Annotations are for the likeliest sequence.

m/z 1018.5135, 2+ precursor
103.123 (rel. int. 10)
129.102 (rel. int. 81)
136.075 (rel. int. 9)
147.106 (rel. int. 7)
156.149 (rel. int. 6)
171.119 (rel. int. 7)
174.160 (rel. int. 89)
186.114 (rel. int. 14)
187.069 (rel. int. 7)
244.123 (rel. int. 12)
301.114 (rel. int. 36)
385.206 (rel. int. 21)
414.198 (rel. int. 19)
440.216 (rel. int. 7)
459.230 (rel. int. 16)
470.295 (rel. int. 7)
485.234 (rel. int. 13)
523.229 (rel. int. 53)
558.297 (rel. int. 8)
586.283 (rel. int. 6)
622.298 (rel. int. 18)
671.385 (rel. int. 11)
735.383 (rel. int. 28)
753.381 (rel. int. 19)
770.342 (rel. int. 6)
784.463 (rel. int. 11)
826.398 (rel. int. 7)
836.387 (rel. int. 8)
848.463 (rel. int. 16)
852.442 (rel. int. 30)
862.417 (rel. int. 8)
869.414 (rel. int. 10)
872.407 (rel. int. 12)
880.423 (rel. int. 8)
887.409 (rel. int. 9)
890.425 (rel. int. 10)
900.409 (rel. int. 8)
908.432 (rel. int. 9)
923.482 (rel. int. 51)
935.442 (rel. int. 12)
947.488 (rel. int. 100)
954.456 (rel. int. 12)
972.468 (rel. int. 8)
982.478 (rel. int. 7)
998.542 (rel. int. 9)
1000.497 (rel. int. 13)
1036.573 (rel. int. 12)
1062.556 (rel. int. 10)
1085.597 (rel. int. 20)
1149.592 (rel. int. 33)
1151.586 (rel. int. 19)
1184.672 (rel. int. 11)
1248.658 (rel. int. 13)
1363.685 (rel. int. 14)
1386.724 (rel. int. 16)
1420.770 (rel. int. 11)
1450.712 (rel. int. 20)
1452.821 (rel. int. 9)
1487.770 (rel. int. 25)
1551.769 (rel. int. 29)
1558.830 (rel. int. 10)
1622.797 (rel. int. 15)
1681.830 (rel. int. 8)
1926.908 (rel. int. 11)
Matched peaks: 187.069: b2 | 301.114: b3 | 414.198: b4 | 459.230: y5-CH4SO | 485.234: b5 | 523.229: y5 | 558.297: y6-CH4SO | 586.283: b6 | 622.298: y6 | 671.385: y7-CH4SO | 735.383: y7 | 784.463: y8-CH4SO | 848.463: y8 | 887.409: b9 | 1062.556: y10 | 1085.597: y11-CH4SO | 1149.592: y11 | 1248.658: y12 | 1363.685: y13 | 1386.724: y14-CH4SO | 1450.712: y14 | 1487.770: y15-CH4SO | 1551.769: y15 | 1622.797: y16
What it could be:
1) DANLATSDVSDVILVGGM[+15.9949]SR (confidence 90%)
Modifications: oxidation on M18
Chemical formula: C83H142N24O33S
Precursor mass error: +11.4 ppm
Bonds covered: 13 of 19
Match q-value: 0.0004

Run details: Cleavage enzyme: trypsin.